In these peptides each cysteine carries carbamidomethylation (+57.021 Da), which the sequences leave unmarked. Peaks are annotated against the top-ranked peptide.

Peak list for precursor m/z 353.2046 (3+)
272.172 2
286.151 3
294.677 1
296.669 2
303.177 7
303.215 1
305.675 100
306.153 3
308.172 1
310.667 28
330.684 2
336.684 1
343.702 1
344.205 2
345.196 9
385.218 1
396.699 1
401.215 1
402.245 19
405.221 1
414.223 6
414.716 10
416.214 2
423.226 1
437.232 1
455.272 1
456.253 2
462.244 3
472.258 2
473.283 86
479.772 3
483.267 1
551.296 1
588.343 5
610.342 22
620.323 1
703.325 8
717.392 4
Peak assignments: 303.215 = y2 +KR, 588.343 = y5 +GEV, 294.677 = y5^2, 717.392 = y6 +E, 423.226 = y7^2 +Q, 479.772 = y8^2 +L, 414.223 = y7-H2O^2, 414.716 = y7-NH3^2
Proposed peptide: VLQEGEVKR
Posterior probability: 0.90
Formula: C45H80N14O15
Monoisotopic mass: 1056.5928 Da
Explained intensity: 9%
Bonds covered: 5 of 8
Precursor neutral mass: 1056.592 Da

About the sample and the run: Biological source: Myxococcus xanthus. Experimental condition: material: cells; treatment: biotin 100 µM and cephalexin 35 µg/ml; time: 4 h; medium: 1% CTT liquid medium; extract: streptavidin enrichment of biotinylated proteins, on-bead tryptic digest. Digestion: trypsin. Acquisition details: instrument Orbitrap Exploris 480, fragmentation HCD.